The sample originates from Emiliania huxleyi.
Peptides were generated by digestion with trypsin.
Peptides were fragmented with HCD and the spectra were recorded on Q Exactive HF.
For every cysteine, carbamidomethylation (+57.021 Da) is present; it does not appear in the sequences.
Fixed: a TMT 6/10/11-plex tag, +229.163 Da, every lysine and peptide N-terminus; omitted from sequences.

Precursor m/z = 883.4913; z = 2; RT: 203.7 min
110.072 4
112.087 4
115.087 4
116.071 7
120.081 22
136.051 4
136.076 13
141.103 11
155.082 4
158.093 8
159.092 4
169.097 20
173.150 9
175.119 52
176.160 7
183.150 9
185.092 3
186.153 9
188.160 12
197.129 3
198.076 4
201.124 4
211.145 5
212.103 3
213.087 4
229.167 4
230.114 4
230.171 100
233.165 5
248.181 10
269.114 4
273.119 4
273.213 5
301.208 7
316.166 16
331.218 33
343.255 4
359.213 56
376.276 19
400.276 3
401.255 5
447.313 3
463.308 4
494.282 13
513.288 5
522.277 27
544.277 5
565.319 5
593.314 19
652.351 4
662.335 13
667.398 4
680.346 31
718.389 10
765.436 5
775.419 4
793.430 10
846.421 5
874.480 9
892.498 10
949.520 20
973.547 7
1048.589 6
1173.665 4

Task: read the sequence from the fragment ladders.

Precursor m/z 883.4913, charge 2+, neutral mass 1764.968 Da.

y series read C-terminus first; origin at water plus a proton (19.018):
y1 175.119: +156.101 = R
y? 718.389: +543.270 = residues left unassigned
y? 874.480: +156.091 = a gap (could be R, or G + V, in either order)
y? 973.547: +99.067 = V
y? 1173.665: +200.118 = a gap (could be L/I + S, or T + V, in either order)
Step from the last y ion to MH+: 592.31 = residues left unassigned

The b ladder begins at 1.007 (a proton) and is read from the N-terminus:
b1 359.213: +358.206 = E with the terminal +229.16
b2 522.277: +163.064 = Y
b3 593.314: +71.037 = A
b4 680.346: +87.032 = S
b5 793.430: +113.084 = L/I
b6 892.498: +99.068 = V
b7 949.520: +57.022 = G
b8 1048.589: +99.069 = V

The steps fix EYASLVGV<543.270>R, where a mass stands for residues that they leave open. L is written for L/I.

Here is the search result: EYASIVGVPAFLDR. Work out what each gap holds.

Gap 543.270 -> PAFLD (543.269)
The peptide's calculated mass is 1764.961 Da.

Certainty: 99%
Identified fragments:
230.171 whole tag
359.213 b1
175.119 y1
331.218 a1
680.346 b4
522.277 b2
120.081 F immonium
949.520 b7
169.097 internal PA
593.314 b3
316.166 internal PAF
494.282 a2
136.076 Y immonium
662.335 b4-H2O
141.103 internal PA-CO
793.430 b5
718.389 y6
892.498 b6
874.480 y8
158.093 y1-NH3
973.547 y9
1048.589 b8
544.277 internal PAFLD
765.436 a5
565.319 a3
273.119 y2-NH3
652.351 a4
775.419 b5-H2O
112.087 R-NH3 immonium
201.124 internal SI
1173.665 y11
197.129 internal VP